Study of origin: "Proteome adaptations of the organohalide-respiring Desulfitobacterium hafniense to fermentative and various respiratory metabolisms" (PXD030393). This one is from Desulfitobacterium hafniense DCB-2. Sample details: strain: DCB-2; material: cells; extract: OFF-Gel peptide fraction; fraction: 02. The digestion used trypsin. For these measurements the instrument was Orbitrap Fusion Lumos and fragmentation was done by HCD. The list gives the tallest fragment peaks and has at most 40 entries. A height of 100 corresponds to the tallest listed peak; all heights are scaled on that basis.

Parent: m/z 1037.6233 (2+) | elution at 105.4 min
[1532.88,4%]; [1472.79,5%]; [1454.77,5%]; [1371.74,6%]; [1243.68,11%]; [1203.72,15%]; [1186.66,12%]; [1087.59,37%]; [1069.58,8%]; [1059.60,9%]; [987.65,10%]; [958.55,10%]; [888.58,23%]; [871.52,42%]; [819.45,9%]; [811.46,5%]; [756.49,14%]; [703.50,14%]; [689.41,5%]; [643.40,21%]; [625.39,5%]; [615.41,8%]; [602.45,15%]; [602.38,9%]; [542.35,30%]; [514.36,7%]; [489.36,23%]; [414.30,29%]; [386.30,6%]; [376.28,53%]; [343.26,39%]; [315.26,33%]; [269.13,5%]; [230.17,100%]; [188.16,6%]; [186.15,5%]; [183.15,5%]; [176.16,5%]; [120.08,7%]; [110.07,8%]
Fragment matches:
230.17  intact tag
315.26  a1
343.26  b1
376.28  y1
386.30  a2
414.30  b2
489.36  y2
514.36  a3
542.35  b3
602.45  y3
615.41  a4
625.39  b4-H2O
643.40  b4
703.50  y4
756.49  b5
871.52  b6
888.58  y6
958.55  b7
987.65  y7
1059.60  a8
1069.58  b8-H2O
1087.59  b8
1186.66  b9
1203.72  y9
1243.68  b10
1371.74  b11
1454.77  b12-H2O
1472.79  b12
1532.88  y12
Putative peptide: (+229.16)-IAQTLDSEVGQTLIK(+229.16)
Confidence: high, 99%
Elemental formula: C86[13C]8H162N20[15N]2O29 | Theoretical neutral mass: 2073.2087 Da | Explained intensity: 90% | Bonds covered: 14 of 14 | Source protein: HEPN domain protein (Dhaf_3857, B8FS85) | Residues: 103-117 | Species: Desulfitobacterium hafniense | Measured neutral mass: 2073.232 Da